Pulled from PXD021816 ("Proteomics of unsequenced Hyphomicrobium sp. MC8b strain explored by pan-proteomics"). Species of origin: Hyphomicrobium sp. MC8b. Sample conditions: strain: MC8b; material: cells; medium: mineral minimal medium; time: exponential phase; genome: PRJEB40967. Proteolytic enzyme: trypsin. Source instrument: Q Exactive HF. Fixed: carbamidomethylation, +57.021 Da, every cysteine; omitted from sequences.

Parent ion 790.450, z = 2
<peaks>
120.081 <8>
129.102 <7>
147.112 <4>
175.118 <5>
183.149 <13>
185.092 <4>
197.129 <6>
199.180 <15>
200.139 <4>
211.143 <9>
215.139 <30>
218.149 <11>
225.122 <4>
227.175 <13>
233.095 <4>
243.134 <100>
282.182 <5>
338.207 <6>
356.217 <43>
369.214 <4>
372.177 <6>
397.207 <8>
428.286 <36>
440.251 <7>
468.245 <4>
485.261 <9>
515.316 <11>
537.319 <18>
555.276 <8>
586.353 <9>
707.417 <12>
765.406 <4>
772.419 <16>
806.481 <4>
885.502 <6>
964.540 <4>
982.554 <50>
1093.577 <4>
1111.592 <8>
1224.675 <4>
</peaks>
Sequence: IELLEPLGE[Methyl]GSPIAK, uncertain, 55%
Peak identities: b2 = 243.134, y10 = 982.554, b3 = 356.217, y4 = 428.286, a2 = 215.139, y8 = 772.419, internal LL-CO = 199.180, internal LL = 227.175, internal PL-CO = 183.149, y5 = 515.316, y2 = 218.149, internal PL = 211.143, internal ELLE = 485.261, internal PLGE[Methyl]GS = 555.276, y11 = 1111.592, internal EPLG = 397.207, y1-H2O = 129.102, b3-H2O = 338.207, y9 = 885.502, internal PIA = 282.182, y1 = 147.112, y12 = 1224.675, y11-H2O = 1093.577, internal SPIA = 369.214, y10-H2O = 964.540, internal PLGE[Methyl]G = 468.245, internal SP = 185.092, b2-H2O = 225.122, y2-H2O = 200.139